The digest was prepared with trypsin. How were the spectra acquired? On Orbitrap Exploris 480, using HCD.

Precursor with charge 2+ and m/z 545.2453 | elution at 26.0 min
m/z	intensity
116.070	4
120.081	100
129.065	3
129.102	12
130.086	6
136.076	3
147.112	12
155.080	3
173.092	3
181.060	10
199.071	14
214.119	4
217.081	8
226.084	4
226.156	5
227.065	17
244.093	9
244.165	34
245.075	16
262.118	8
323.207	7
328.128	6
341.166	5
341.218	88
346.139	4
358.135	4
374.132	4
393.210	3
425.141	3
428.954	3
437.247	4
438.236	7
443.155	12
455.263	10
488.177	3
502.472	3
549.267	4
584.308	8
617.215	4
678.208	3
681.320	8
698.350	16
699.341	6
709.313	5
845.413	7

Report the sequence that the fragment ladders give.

The precursor's neutral mass is 1088.476 Da, given m/z 545.2453 and charge 2+.

Take water plus a proton (19.018) as the start and read the y series from the C-terminus:
y1 147.112: +128.094 = K
y2 244.165: +97.053 = P
y3 341.218: +97.053 = P
y4 455.263: +114.045 = N
y5 584.308: +129.045 = E
y6 698.350: +114.042 = N
y7 845.413: +147.063 = F
From: last y ion; to: whole peptide (MH+); difference: 244.07 = maybe D + E, or M(+15.99) + P; order not shown

The steps fix (244.07 Da)FNENPPK, where a mass stands for residues that they leave open.

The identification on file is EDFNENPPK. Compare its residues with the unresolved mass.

ED weighs 244.070, for the gap of 244.07.
Total: 1088.477 Da calculated, 1088.476 Da from the precursor.

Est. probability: 99%
Identified fragments: 147.112: y1; 244.165: y2; 341.218: y3; 455.263: y4; 584.308: y5; 698.350: y6; 845.413: y7; 245.075: b2; 129.102: y1-H2O; 130.086: y1-NH3; 226.156: y2-H2O; 323.207: y3-H2O; 437.247: y4-H2O; 438.236: y4-NH3; 681.320: y6-NH3; 341.166: y6-NH3++; 227.065: b2-H2O; 374.132: b3-H2O; 488.177: b4-H2O; 617.215: b5-H2O; 217.081: a2; 226.084: internal NE-H2O; 244.093: internal NE; 262.118: internal FN; 358.135: internal NEN; 120.081: F immonium